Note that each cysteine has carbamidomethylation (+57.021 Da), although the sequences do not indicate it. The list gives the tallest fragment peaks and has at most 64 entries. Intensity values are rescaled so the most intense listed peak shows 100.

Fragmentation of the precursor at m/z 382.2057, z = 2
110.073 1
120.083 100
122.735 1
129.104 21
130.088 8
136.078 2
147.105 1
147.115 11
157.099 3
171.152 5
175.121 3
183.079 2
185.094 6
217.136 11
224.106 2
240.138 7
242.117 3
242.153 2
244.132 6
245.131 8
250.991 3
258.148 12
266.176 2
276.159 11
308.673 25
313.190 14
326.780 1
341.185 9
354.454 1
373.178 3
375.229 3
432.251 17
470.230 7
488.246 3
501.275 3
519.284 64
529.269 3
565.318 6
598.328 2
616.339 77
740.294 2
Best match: FPSGVEK
Assignment confidence: 99%
PTMs: none
Chemical formula: C35H54N8O11
Calculated mass: 762.3912 Da
Mass error: +7.4 ppm
Intensity explained: 87%
Bonds covered: 6 of 6
Protein match: Antizyme inhibitor 1 (AZIN1, O14977)
Measured neutral mass: 762.397 Da
Annotation:
mz,ion
120.083,imm(F)
616.339,y6
519.284,y5
308.673,y6²⁺
129.104,y1-H2O
432.251,y4
258.148,y2-H2O
276.159,y2
147.115,y1
217.136,a2
341.185,internal PSGV
130.088,y1-NH3
245.131,b2
470.230,internal PSGVE
244.132,internal SGV
185.094,internal PS
501.275,y5-H2O
242.117,internal PSG
157.099,internal GV
375.229,y3
373.178,internal SGVE
598.328,y6-H2O
224.106,internal PSG-H2O

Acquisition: Species sampled: Homo sapiens. The protease used was trypsin. Tandem mass spectra were obtained by HCD.